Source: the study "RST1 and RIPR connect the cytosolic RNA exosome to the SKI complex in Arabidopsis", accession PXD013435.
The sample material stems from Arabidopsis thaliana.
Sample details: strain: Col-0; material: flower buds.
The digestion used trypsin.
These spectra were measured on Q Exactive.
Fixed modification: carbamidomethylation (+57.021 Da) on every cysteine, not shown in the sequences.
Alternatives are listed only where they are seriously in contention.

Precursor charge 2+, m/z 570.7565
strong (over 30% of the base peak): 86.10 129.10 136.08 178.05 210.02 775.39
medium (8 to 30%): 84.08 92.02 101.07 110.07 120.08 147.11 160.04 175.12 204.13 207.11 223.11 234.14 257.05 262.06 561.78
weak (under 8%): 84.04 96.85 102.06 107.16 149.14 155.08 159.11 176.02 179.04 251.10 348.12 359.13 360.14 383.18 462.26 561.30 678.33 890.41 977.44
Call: YSDPTDLDSK 0.99
Modifications: none
Monoisotopic mass: 1139.4982 Da
Explained intensity: 49%
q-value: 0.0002
Measured neutral mass: 1139.498 Da
Order not fixed by the main ion series: T5-D6, L7-D8
Interpreted peaks:
| m/z | ion |
|---|---|
| 147.11 | y1 |
| 234.14 | y2 |
| 462.26 | y4 |
| 678.33 | y6 |
| 775.39 | y7 |
| 890.41 | y8 |
| 977.44 | y9 |
| 251.10 | b2 |
| 129.10 | y1-H2O |
| 348.12 | b3-H2O |
| 223.11 | a2 |
| 84.08 | immonium K-NH3 |
| 86.10 | immonium L/I |
| 136.08 | immonium Y |